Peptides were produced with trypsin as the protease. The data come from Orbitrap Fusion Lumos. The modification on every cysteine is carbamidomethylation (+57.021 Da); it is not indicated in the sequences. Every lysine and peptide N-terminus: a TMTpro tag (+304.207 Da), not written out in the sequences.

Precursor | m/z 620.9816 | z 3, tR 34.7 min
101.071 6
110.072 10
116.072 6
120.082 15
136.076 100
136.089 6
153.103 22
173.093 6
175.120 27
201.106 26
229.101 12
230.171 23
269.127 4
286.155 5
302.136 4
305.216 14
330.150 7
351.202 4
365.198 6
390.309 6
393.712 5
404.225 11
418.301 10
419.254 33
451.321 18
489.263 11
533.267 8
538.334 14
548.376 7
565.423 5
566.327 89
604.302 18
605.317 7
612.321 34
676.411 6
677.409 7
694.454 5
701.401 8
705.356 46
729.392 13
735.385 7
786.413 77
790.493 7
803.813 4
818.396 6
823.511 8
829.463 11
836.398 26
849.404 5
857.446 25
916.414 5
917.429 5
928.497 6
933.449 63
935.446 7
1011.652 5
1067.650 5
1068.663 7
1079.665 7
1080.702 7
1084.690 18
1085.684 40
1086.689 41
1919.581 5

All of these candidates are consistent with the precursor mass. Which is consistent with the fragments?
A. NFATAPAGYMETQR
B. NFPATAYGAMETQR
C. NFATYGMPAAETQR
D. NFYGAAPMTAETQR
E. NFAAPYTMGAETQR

D: NFYGAAPMTAETQR. Matched b and y ions: 5 for A, 5 for B, 6 for C, 13 for D and 6 for E.

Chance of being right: 0.99
Fragment annotation: y1 (175.120), y3 (404.225), y4 (533.267), y5 (604.302), y6 (705.356), y7 (836.398), y8 (933.449), b1 (419.254), b2 (566.327), b3 (729.392), b4 (786.413), b5 (857.446), b6 (928.497), y2-NH3 (286.155), y7-H2O (818.396), y8-NH3 (916.414), a2 (538.334), a3 (701.401), int TA (173.093), int PM-CO (201.106), int PM (229.101), int TAE (302.136), int PMT (330.150), imm. Q (101.071), imm. F (120.082), imm. Y (136.076), whole tag (305.216)